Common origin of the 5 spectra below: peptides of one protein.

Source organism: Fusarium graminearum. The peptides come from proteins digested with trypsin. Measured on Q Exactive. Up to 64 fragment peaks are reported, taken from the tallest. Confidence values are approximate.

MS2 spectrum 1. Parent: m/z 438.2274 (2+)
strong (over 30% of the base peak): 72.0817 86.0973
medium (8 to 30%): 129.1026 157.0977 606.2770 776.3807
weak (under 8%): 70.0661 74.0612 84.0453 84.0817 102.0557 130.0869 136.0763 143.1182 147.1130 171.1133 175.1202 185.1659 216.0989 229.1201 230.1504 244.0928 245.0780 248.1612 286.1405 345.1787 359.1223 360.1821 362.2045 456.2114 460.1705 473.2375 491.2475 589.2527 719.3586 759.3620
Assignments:
147.1130,y1 +K
248.1612,y2 +T
362.2045,y3 +N
491.2475,y4 +E
606.2770,y5 +D
719.3586,y6 +I
360.1821,y6^2
776.3807,y7 +G
157.0977,b2 +VG
130.0869,y1-NH3
230.1504,y2-H2O
345.1787,y3-NH3
473.2375,y4-H2O
589.2527,y5-NH3
129.1026,a2
143.1182,int(GI-CO)
171.1133,int(GI)
216.0989,int(NT)
229.1201,int(ID)
244.0928,int(EN)
245.0780,int(DE)
286.1405,int(GID)
359.1223,int(DEN)
460.1705,int(DENT)
72.0817,V immonium
74.0612,T immonium
84.0453,E-H2O immonium
84.0817,K-NH3 immonium
86.0973,L/I immonium
102.0557,E immonium
Candidate: VGIDENTK
Estimated probability: 99%

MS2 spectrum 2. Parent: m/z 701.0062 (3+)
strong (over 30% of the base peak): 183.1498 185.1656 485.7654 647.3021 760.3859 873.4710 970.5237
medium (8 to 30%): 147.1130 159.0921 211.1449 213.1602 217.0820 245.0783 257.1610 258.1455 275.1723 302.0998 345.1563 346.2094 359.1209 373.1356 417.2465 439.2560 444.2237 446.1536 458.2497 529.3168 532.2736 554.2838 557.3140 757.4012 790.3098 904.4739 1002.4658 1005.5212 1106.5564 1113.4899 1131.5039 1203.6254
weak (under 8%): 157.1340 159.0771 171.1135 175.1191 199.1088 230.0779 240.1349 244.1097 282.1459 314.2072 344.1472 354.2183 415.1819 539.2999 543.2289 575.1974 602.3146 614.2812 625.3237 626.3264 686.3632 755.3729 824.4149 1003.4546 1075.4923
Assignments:
147.1130,y1 +K
275.1723,y2 +Q
346.2094,y3 +A
417.2465,y4 +A
532.2736,y5 +D
647.3021,y6 +D
760.3859,y7 +L
873.4710,y8 +L
970.5237,y9 +P
485.7654,y9^2
213.1602,b2 +VL
314.2072,b3 +T
557.3140,b5 +GW
1131.5039,b10
257.1610,y2-H2O
258.1455,y2-NH3
539.2999,b5-H2O
626.3264,b6-H2O
755.3729,b7-H2O
1113.4899,b10-H2O
185.1656,a2
529.3168,a5
159.0771,int(TG)
183.1498,int(PL-CO)
211.1449,int(PL)
217.0820,int(SE)
230.0779,int(ND)
244.1097,int(GW)
245.0783,int(DE)
302.0998,int(DDA)
344.1472,int(LDD)
345.1563,int(TGW)
359.1209,int(END)
373.1356,int(DDAA)
415.1819,int(LDDA)
439.2560,int(PLLD)
446.1536,int(SEND)
554.2838,int(PLLDD)
625.3237,int(PLLDDA)
159.0921,W immonium
Candidate: VLTGWSENDEPLLDDAAQK
Estimated probability: 99%

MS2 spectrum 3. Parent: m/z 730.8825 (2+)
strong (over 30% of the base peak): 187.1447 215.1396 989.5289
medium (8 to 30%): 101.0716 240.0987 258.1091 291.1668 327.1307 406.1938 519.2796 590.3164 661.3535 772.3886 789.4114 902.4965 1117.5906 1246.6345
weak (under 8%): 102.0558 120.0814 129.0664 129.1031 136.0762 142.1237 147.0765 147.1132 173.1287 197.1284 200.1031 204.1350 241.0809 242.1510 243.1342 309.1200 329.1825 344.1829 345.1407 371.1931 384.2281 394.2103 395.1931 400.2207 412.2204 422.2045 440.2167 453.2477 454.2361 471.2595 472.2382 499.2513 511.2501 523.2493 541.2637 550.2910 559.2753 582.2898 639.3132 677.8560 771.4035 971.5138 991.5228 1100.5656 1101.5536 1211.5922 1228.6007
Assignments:
147.1132,y1 +K
204.1350,y2 +G
291.1668,y3 +S
406.1938,y4 +D
519.2796,y5 +I
590.3164,y6 +A
661.3535,y7 +A
789.4114,y8 +Q
902.4965,y9 +I
989.5289,y10 +S
1117.5906,y11 +Q
1246.6345,y12 +E
215.1396,b2 +TI
344.1829,b3 +E
472.2382,b4 +Q
559.2753,b5 +S
129.1031,y1-H2O
771.4035,y8-H2O
772.3886,y8-NH3
971.5138,y10-H2O
1100.5656,y11-NH3
550.2910,y11-H2O^2
197.1284,b2-H2O
541.2637,b5-H2O
187.1447,a2
200.1031,int(QA)
240.0987,int(EQ-H2O)
242.1510,int(IQ)
243.1342,int(IE)
258.1091,int(EQ)
327.1307,int(EQS-H2O)
329.1825,int(QSI)
345.1407,int(EQS)
371.1931,int(IEQ)
384.2281,int(IQAA)
400.2207,int(SIQA)
101.0716,Q immonium
102.0558,E immonium
Candidate: TIEQSIQAAIDSGK
Estimated probability: 99%

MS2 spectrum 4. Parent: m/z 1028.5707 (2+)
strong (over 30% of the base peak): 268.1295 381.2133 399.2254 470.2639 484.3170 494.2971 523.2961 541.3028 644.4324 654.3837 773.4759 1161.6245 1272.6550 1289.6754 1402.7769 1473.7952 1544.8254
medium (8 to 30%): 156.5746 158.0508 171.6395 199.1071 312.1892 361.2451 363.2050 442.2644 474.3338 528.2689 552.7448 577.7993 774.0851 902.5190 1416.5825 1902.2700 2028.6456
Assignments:
361.2451,y3 +TLK
474.3338,y4 +L
644.4324,y6 +GL
773.4759,y7 +E
902.5190,y8 +E
1161.6245,y10 +C(cam)V
1289.6754,y11 +Q
1402.7769,y12 +L
1473.7952,y13 +A
1544.8254,y14 +A
312.1892,b3 +LPT
399.2254,b4 +S
654.3837,b7 +IAA
1272.6550,y11-NH3
381.2133,b4-H2O
494.2971,b5-H2O
199.1071,int(PT)
470.2639,int(PTSIA)
Candidate: LPTSIAALQC(cam)VEEGLLTLK
Estimated probability: 99%

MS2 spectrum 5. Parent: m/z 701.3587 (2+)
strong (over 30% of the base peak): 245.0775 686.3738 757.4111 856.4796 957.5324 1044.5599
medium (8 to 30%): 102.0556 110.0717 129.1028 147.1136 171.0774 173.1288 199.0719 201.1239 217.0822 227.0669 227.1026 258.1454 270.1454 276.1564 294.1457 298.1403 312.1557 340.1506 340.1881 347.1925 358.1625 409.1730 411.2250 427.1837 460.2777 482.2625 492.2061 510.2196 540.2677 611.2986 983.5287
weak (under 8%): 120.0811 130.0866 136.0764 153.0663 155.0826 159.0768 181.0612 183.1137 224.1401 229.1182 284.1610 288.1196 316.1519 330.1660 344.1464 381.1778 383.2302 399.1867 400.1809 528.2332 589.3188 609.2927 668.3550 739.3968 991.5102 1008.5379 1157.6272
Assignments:
147.1136,y1 +K
276.1564,y2 +E
347.1925,y3 +A
460.2777,y4 +L
589.3188,y5 +E
686.3738,y6 +P
757.4111,y7 +A
856.4796,y8 +V
957.5324,y9 +T
1044.5599,y10 +S
245.0775,b2 +ED
358.1625,b3 +L
129.1028,y1-H2O
130.0866,y1-NH3
258.1454,y2-H2O
739.3968,y7-H2O
227.0669,b2-H2O
340.1506,b3-H2O
427.1837,b4-H2O
528.2332,b5-H2O
102.0556,a1
217.0822,a2
330.1660,a3
173.1288,int(LS-CO)
183.1137,int(LS-H2O)
201.1239,int(LS)
227.1026,int(PE)
229.1182,int(DL)
298.1403,int(APE)
316.1519,int(DLS)
340.1881,int(PEL)
411.2250,int(APEL)
540.2677,int(PELAE)
Candidate: EDLSTVAPELAEK
Estimated probability: 99%

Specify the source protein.
Beta-lactamase-related domain-containing protein (FUG_LOCUS18735, A0A2H3GP30, Gibberella zeae).

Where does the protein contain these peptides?
TIEQSIQAAIDSGK (4-17), LPTSIAALQCVEEGLLTLK (65-83), EDLSTVAPELAEK (84-96), VLTGWSENDEPLLDDAAQK (98-116), VGIDENTK (316-323).

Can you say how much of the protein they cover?
Coverage by residue: 73 of 407 (18%).